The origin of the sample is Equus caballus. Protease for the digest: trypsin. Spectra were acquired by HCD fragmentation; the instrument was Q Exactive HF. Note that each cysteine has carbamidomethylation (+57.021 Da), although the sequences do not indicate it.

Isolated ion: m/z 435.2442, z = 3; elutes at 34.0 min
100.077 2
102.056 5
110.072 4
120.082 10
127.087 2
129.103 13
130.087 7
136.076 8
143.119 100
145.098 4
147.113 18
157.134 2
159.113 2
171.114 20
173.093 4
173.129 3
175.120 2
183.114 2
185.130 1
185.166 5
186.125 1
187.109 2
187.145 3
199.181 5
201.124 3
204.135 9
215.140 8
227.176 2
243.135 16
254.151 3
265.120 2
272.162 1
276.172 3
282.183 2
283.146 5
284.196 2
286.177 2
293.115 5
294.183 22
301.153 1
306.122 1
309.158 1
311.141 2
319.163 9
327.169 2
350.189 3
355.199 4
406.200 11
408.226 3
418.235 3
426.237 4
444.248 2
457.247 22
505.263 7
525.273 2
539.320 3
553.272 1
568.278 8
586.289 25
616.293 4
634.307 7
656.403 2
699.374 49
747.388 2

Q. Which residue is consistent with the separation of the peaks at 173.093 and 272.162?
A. A gap of 99.069 fits valine (V), residue mass 99.068.

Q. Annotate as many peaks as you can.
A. y1+ = 147.11, y1-H2O+ = 129.10, y2+ = 204.14, y3+ = 319.16, y6+ = 634.31, y1-NH3+ = 130.09, y5+ = 505.26, imm. E = 102.06, b5-H2O+ = 426.24, y6-H2O+ = 616.29, b2+ = 173.09, a2+ = 145.10, b4-H2O+ = 355.20, b3-H2O+ = 254.15, y4+ = 418.24, b6-H2O+ = 539.32, y7+ = 747.39, b5+ = 444.25, internal-TAL = 286.18, y2-NH3+ = 187.11, y3-H2O+ = 301.15, y2-H2O+ = 186.13, b3+ = 272.16

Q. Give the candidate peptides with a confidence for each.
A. ATVTALIESVDGK, probability 99%

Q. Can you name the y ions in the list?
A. y1, y2, y3, y4, y5, y6 and y7.